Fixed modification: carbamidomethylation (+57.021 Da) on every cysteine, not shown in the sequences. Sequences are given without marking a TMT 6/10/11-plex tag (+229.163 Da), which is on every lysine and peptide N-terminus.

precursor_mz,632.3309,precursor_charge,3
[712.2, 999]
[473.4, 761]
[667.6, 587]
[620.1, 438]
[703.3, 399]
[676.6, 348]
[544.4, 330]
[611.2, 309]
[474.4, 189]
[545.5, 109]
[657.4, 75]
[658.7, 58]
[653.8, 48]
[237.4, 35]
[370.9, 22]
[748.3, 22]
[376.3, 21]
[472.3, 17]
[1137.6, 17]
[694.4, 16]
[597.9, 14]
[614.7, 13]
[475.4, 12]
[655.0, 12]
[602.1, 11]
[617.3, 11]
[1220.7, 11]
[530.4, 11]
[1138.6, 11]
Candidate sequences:
* SVNSMCDNTLAPK: 0.99
Modified residues: only the fixed ones; Monoisotopic mass: 1893.9694 Da; Error: +0.8 ppm; Share of listed intensity explained: 81%; Bonds covered: 7 of 12; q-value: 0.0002; Organism: Paratrimastix pyriformis; Measured neutral mass: 1893.971 Da
Annotated peaks:
- 237.4: y2++
- 370.9: y5-H2O++
- 376.3: y1
- 473.4: y2
- 474.4: y2 iso1
- 530.4: b3
- 544.4: y3
- 545.5: y3 iso1
- 617.3: b4
- 620.1: b9++
- 657.4: y4
- 667.6: b10-H2O++
- 676.6: b10++
- 712.2: b11++
- 748.3: b5

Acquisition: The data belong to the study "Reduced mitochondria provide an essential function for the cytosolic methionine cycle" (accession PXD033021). The sample comes from Paratrimastix pyriformis. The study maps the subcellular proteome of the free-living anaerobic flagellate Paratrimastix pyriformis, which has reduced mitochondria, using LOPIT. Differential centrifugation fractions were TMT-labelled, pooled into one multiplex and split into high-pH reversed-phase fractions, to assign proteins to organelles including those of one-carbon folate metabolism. Recorded for this sample: material: cells; tmt channels: differential centrifugation subcellular fractions (LOPIT). Proteins were cut into peptides with trypsin. Spectra were recorded on Orbitrap Fusion using CID fragmentation. Fragments were measured at unit resolution, so match them within 0.5 m/z.